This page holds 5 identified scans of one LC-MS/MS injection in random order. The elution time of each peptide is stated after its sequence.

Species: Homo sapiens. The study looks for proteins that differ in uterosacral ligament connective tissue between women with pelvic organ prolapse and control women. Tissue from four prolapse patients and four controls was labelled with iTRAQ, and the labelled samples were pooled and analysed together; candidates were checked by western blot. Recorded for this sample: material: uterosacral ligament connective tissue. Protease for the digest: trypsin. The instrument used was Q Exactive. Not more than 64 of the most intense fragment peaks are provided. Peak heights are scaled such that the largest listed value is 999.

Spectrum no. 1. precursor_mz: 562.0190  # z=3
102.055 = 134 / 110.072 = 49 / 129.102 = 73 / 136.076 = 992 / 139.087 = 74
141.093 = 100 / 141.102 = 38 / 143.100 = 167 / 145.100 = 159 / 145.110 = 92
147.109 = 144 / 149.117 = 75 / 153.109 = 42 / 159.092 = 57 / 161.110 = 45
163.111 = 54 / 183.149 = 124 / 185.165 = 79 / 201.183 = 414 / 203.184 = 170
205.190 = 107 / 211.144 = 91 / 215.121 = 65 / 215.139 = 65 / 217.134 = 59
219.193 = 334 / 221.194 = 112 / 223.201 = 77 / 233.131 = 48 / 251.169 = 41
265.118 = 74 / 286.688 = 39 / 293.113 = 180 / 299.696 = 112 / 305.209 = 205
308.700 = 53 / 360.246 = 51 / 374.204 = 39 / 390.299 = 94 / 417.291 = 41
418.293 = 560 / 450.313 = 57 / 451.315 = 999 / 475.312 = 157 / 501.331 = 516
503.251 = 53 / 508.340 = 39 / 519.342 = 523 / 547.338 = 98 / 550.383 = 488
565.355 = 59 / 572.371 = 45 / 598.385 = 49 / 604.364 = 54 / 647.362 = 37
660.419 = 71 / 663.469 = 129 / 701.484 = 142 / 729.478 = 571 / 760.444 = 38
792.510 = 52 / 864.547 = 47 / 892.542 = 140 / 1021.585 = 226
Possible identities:
- [+304.2054]-LTPLYELVK[+304.2054] (0.99)
Fragment ions:
E immonium 102.055
Y immonium 136.076
int PL-CO 183.149
int PL 211.144
int YE-CO 265.118
int YE 293.113
whole tag 305.209
int PLY 374.204
a1+ 390.299
b1+ 418.293
y1+ 451.315
b2-H2O+ 501.331
int PLYE 503.251
b2+ 519.342
y2+ 550.383
b3-H2O+ 598.385
y3+ 663.469
a4+ 701.484
b4+ 729.478
y4+ 792.510
a5+ 864.547
b5+ 892.542
b6+ 1021.585
Elution time: 67.9 minutes

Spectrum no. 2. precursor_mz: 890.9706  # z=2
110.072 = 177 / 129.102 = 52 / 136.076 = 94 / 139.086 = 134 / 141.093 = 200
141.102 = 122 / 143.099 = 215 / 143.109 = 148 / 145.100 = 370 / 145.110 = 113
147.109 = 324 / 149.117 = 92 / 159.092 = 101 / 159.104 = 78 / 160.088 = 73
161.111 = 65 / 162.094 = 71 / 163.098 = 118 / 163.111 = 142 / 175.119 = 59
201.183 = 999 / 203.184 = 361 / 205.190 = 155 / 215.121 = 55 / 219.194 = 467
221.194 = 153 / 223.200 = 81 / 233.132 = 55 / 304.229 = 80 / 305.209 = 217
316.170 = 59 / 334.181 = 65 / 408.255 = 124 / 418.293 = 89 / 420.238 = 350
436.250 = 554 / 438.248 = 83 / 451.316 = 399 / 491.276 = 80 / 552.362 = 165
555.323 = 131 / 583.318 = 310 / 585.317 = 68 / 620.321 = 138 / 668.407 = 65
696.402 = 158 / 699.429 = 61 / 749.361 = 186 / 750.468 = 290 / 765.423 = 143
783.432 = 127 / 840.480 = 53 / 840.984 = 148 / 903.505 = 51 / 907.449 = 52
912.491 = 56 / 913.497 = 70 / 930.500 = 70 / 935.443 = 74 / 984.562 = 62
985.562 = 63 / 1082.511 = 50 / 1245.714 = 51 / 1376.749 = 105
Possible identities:
- [+304.2054]-DAEEWFFTK[+304.2054] (0.99)
Fragment ions:
W immonium 159.092
b1+ 420.238
y1+ 451.316
b2+ 491.276
y2+ 552.362
b3+ 620.321
y3+ 699.429
b4+ 749.361
a5+ 907.449
b5+ 935.443
b6+ 1082.511
Elution time: 58.5 minutes

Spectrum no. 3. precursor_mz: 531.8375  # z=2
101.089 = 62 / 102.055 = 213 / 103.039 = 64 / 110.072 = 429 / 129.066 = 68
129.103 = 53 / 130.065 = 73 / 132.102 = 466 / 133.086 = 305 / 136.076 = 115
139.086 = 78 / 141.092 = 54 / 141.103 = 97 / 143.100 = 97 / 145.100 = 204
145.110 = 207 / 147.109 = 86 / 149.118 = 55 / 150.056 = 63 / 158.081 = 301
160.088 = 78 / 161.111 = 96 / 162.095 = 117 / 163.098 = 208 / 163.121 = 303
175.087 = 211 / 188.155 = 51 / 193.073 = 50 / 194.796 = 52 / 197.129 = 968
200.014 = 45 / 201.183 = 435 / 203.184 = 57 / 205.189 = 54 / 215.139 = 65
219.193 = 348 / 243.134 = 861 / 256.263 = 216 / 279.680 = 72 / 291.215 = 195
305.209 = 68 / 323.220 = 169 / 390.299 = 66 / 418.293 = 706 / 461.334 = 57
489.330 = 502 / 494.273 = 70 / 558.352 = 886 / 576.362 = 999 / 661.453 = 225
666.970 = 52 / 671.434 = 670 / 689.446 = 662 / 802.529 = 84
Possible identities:
- [+304.2054]-LASLIEI (0.95)
Fragment ions:
E immonium 102.055
y1+ 132.102
y2-H2O+ 243.134
whole tag 305.209
a1+ 390.299
b1+ 418.293
a2+ 461.334
b2+ 489.330
b3-H2O+ 558.352
b3+ 576.362
a4+ 661.453
b4-H2O+ 671.434
b4+ 689.446
b5+ 802.529
Elution time: 89.7 minutes

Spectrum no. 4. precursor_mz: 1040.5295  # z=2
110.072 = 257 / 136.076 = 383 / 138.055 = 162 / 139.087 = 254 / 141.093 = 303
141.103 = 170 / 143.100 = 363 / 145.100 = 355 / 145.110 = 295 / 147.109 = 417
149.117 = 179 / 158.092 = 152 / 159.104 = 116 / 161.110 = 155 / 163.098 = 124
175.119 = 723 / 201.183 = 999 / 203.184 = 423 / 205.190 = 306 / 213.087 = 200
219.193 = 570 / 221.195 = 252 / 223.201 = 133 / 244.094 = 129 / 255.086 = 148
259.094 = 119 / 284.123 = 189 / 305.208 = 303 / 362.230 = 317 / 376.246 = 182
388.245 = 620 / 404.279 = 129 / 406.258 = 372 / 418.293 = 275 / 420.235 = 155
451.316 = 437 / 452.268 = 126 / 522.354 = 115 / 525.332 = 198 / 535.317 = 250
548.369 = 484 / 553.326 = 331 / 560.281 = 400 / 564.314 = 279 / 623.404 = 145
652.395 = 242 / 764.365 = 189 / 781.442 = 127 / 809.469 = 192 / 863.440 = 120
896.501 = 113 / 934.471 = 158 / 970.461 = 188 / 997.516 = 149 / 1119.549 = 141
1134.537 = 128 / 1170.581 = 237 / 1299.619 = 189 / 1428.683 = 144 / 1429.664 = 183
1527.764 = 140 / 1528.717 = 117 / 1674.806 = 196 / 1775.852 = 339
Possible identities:
- [+304.2054]-TFVEESIYNEFLER (0.99)
Fragment ions:
Y immonium 136.076
y1-NH3+ 158.092
y1+ 175.119
b1+ 406.258
a2+ 525.332
b2-H2O+ 535.317
b2+ 553.326
y4+ 564.314
b3+ 652.395
y12++ 764.365
b4+ 781.442
y7+ 970.461
b6+ 997.516
y9+ 1170.581
y10+ 1299.619
y11+ 1428.683
y13+ 1674.806
Elution time: 76.6 minutes

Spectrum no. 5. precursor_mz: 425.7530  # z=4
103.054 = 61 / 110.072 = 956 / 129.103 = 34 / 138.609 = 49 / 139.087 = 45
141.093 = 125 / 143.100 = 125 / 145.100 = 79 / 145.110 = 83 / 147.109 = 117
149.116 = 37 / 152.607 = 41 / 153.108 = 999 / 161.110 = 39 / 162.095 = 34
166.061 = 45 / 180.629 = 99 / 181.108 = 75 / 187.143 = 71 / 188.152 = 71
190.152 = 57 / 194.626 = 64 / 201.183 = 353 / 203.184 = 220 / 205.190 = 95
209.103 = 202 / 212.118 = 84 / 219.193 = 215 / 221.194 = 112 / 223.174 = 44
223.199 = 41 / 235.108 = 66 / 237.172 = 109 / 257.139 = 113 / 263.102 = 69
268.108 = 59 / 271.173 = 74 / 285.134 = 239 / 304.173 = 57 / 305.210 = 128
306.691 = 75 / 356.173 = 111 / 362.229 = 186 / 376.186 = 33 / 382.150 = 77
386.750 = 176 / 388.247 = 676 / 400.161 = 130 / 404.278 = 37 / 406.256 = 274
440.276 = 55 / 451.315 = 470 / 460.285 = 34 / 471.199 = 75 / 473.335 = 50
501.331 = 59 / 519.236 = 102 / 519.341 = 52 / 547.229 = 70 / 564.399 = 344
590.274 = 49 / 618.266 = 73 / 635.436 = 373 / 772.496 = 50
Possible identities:
- [+304.2054]-TIFDFHAIK[+304.2054] (0.99)
Fragment ions:
H immonium 110.072
whole tag 305.210
int IFD 376.186
y4++ 386.750
int DFH 400.161
b1+ 406.256
y1+ 451.315
y5++ 460.285
int DFHA 471.199
b2-H2O+ 501.331
b2+ 519.341
int FDFH 547.229
y2+ 564.399
y3+ 635.436
y4+ 772.496
Elution time: 53.3 minutes